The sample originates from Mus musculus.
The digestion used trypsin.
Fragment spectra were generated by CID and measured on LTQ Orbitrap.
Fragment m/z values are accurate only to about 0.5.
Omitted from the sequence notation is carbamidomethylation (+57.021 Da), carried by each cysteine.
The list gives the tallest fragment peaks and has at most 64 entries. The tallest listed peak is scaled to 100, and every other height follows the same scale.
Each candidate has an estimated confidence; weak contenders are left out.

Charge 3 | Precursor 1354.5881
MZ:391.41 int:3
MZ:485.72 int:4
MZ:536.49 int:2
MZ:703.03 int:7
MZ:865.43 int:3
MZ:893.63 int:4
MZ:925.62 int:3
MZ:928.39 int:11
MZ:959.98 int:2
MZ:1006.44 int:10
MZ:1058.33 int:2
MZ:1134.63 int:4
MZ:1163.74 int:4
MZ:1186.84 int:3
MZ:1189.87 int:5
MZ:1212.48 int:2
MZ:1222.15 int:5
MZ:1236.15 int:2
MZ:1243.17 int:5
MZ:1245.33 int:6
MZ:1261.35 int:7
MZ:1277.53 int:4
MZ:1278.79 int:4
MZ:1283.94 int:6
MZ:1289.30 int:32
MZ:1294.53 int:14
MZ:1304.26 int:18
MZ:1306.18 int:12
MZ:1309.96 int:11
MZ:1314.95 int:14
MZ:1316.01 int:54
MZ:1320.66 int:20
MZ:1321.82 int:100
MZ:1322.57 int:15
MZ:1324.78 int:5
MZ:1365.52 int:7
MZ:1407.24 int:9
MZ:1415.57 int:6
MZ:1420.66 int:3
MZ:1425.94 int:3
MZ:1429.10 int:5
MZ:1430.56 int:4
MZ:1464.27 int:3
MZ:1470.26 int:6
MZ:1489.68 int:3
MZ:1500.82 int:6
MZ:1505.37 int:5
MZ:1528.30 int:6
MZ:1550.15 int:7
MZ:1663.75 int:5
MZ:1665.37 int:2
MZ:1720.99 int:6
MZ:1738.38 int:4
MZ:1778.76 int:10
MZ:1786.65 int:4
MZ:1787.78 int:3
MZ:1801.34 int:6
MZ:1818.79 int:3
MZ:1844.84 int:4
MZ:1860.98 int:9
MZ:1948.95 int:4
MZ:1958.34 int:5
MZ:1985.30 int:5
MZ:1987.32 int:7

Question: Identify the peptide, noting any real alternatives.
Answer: NASTSFQELEDKKELS[Phospho]EES[Phospho]EDEELQLEEFPMLK (confident)

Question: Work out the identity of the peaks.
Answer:
y3: 391.41
b8: 865.43
y7: 893.63
b17-H3PO4(2+): 959.98
y8: 1006.44
y9: 1134.63
b20-H2O(2+): 1212.48
b22-H3PO4(2+): 1294.53
b32(3+): 1306.18
parent-H3PO4(3+): 1321.82
b24-H3PO4(2+): 1415.57
y22(2+): 1420.66
y23-H3PO4(2+): 1429.10
y25-H3PO4(2+): 1550.15
y26(2+): 1663.75
b28-H3PO4(2+): 1665.37
b15: 1720.99
b29-H2O(2+): 1778.76
y28(2+): 1801.34
y15-H3PO4: 1818.79
y29(2+): 1844.84
b32(2+): 1958.34